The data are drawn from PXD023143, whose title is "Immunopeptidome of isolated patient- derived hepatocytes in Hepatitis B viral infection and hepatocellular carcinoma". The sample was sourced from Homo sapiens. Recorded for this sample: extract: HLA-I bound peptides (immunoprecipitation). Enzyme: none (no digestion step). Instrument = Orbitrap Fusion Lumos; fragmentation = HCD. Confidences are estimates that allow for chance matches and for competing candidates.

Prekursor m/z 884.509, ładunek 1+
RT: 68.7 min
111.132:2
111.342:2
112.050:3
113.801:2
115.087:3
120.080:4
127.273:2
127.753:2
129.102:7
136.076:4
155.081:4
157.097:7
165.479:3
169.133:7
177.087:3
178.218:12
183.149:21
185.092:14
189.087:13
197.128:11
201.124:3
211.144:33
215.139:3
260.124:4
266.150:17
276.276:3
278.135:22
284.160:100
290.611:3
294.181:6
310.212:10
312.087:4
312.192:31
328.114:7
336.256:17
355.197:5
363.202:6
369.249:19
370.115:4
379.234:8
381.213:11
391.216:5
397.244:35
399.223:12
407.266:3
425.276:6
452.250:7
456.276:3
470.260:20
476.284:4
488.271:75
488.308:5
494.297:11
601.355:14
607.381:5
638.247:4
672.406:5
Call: SPVLPLTSA [very strong]
PTMs: none; Explained intensity: 77%; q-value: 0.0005; Measured neutral mass: 883.502 Da
Labelled peaks:
157.097  a(2)
169.133  internal PV-CO
177.087  y(2)
183.149  internal LP-CO
185.092  b(2)
189.087  internal TS
197.128  internal PV
211.144  internal LP
215.139  internal LT
260.124  y(3)-H2O
278.135  y(3)
284.160  b(3)
294.181  internal PLT-H2O
310.212  internal PVL
312.192  internal PLT
369.249  a(4)
379.234  b(4)-H2O
391.216  y(4)
397.244  b(4)
399.223  internal PLTS
407.266  internal PVLP
425.276  internal LPLT
470.260  y(5)-H2O
476.284  b(5)-H2O
488.271  y(5)
494.297  b(5)
601.355  y(6)
607.381  b(6)